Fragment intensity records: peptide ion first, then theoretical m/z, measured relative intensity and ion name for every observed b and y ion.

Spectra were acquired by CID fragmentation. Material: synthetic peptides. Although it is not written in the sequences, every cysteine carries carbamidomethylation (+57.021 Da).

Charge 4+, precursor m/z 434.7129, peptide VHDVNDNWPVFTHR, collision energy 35
138.413 1 y3^3
156.593 1 y2^2
175.119 4 y1
207.116 2 y3^2
220.459 2 y5^3
226.119 1 b4^2
237.135 6 b2
252.810 5 y6^3
280.651 1 y4^2
283.140 5 b5^2
312.178 3 y2
314.836 4 y7^3
330.185 1 y5^2
340.654 6 b6^2
352.162 2 b3
352.851 7 y8^3
378.711 100 y6^2
391.193 7 y9^3
397.675 13 b7^2
413.226 4 y3
429.207 2 y10^3
451.230 3 b4
471.751 28 y7^2
490.715 20 b8^2
521.244 3 b13^3
528.772 11 y8^2
539.241 1 b9^2
546.259 2 y13^3
560.294 5 y4
565.273 3 b5
586.286 9 y9^2
643.307 1 y10^2
659.362 1 y5
662.309 1 b11^2
680.300 3 b6
756.415 1 y6
781.363 1 b13^2
794.343 6 b7
942.494 1 y7
980.422 1 b8

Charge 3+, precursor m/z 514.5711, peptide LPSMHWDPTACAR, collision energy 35
175.119 4 y1
211.144 9 b2
239.116 1 y4^2
246.156 3 y2
283.641 2 b5^2
298.176 2 b3
338.166 56 y6^2
376.681 4 b6^2
395.679 3 y7^2
406.187 8 y3
429.217 4 b4
434.195 100 b7^2
477.224 99 y4
482.721 8 b8^2
488.719 18 y8^2
533.245 4 b9^2
557.248 6 y9^2
566.276 13 b5
568.763 7 b10^2
578.271 9 y5
622.769 2 y10^2
666.285 60 y11^2
675.324 59 y6
684.297 1 b12^2
714.811 81 y12^2
752.355 2 b6
790.351 5 y7
867.382 30 b7
964.435 1 b8
976.431 2 y8
1065.482 1 b9
1113.489 1 y9
1136.519 1 b10

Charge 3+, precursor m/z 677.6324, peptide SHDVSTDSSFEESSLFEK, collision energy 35
225.098 1 b2
276.155 16 y2
314.140 1 b6^2
340.125 1 b3
355.690 1 y6^2
371.654 2 b7^2
415.170 5 b8^2
420.211 5 y7^2
423.224 78 y3
439.194 6 b4
458.686 8 b9^2
484.732 9 y8^2
526.226 3 b5
532.220 32 b10^2
536.308 40 y4
558.266 52 y9^2
596.741 94 b11^2
601.782 16 y10^2
623.340 64 y5
627.273 6 b6
645.298 11 y11^2
661.263 100 b12^2
704.779 51 b13^2
710.372 86 y6
742.300 16 b7
753.336 2 y13^2
796.852 14 y14^2
829.332 17 b8
839.415 91 y7
846.386 2 y15^2
903.899 2 y16^2
916.364 37 b9
968.457 82 y8
1063.433 14 b10
1115.526 15 y9
1192.475 6 b11
1202.558 3 y10
1321.518 1 b12
1408.550 1 b13
1608.666 1 b15

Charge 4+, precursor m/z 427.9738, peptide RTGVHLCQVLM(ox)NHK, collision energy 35
133.410 1 y3^3
147.113 3 y1
158.092 1 b3^2
182.422 1 y4^3
184.440 1 b5^3
199.611 2 y3^2
220.116 1 y5^3
222.134 1 b6^3
253.139 1 y6^3
258.156 2 b2
273.129 3 y4^2
275.478 1 b7^3
276.156 13 b5^2
284.172 3 y2
295.825 1 y7^3
315.178 2 b3
318.164 4 b8^3
329.671 9 y5^2
332.698 4 b6^2
349.169 3 y8^3
351.187 2 b9^3
379.205 4 y6^2
386.863 8 y9^3
398.215 12 y3
414.246 20 b4
437.894 1 b11^3
443.234 4 y7^2
465.573 1 y11^3
476.743 93 b8^2
484.580 3 y12^3
518.262 5 y13^3
521.594 12 b13^3
523.250 8 y8^2
526.277 100 b9^2
545.250 41 y4
551.305 13 b5
579.792 16 y9^2
582.819 10 b10^2
656.337 2 b11^2
658.334 21 y5
664.389 3 b6
713.358 3 b12^2
726.366 1 y12^2
757.403 3 y6
776.890 1 y13^2
824.420 1 b7
885.461 1 y7
952.478 1 b8
1045.492 1 y8
1051.547 1 b9

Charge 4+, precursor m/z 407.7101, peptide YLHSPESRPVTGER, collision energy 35
152.584 1 y2^2
175.119 9 y1
181.095 1 y3^2
231.619 2 y4^2
251.126 11 b4^2
272.156 1 y7^3
277.155 7 b2
281.153 1 y5^2
299.653 2 b5^2
301.167 1 y8^3
304.162 2 y2
324.163 1 b8^3
329.680 3 y6^2
344.181 1 y9^3
356.514 2 b9^3
361.183 20 y3
364.174 9 b6^2
376.532 38 y10^3
389.537 8 b10^3
414.214 5 b3
423.219 3 b11^3
442.226 3 b12^3
451.229 100 y12^3
451.246 100 y8^2
462.231 8 y4
485.241 7 b13^3
485.741 7 b8^2
488.923 78 y13^3
501.246 5 b4
515.767 9 y9^2
534.267 1 b9^2
561.299 1 y5
564.294 26 y10^2
583.801 16 b10^2
607.810 16 y11^2
634.325 2 b11^2
658.352 1 y6
662.836 3 b12^2
676.339 1 y12^2
727.341 1 b6
727.357 1 b13^2
814.373 1 b7
814.453 1 y7
970.474 1 b8

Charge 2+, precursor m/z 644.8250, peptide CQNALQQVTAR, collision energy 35
246.156 15 y2
289.096 26 b2
347.204 60 y3
403.139 18 b3
408.240 1 y7^2
446.272 36 y4
474.177 37 b4
500.780 2 y9^2
564.810 5 y10^2
574.331 60 y5
587.261 29 b5
702.389 100 y6
715.319 17 b6
815.473 83 y7
843.378 10 b7
886.510 36 y8
942.446 27 b8
1000.553 77 y9
1043.494 9 b9
1114.531 7 b10
1128.612 1 y10

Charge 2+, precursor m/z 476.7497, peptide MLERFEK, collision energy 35
147.113 10 y1
245.132 18 b2
265.641 1 b4^2
276.155 2 y2
290.166 2 y4^2
339.176 1 b5^2
354.687 6 y5^2
374.174 9 b3
403.697 3 b6^2
411.229 29 y6^2
423.224 8 y3
530.276 9 b4
579.325 36 y4
677.344 15 b5
708.367 78 y5
806.387 100 b6
821.452 33 y6

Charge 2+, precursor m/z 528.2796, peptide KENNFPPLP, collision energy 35
229.155 6 y2
258.145 2 b2
317.153 1 b5^2
326.207 7 y3
365.680 5 b6^2
372.188 2 b3
414.206 11 b7^2
423.260 49 y4
470.748 43 b8^2
486.231 11 b4
570.329 7 y5
633.299 46 b5
684.372 6 y6
730.352 4 b6
798.414 2 y7
827.405 5 b7
927.457 3 y8
940.489 100 b8

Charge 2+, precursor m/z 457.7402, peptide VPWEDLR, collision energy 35
175.119 1 y1
197.128 5 b2
266.640 1 y4^2
288.203 84 y2
359.680 13 y5^2
383.208 2 b3
403.230 2 y3
408.206 100 y6^2
512.250 1 b4
532.273 6 y4
627.277 67 b5
718.352 30 y5
740.361 1 b6
815.405 6 y6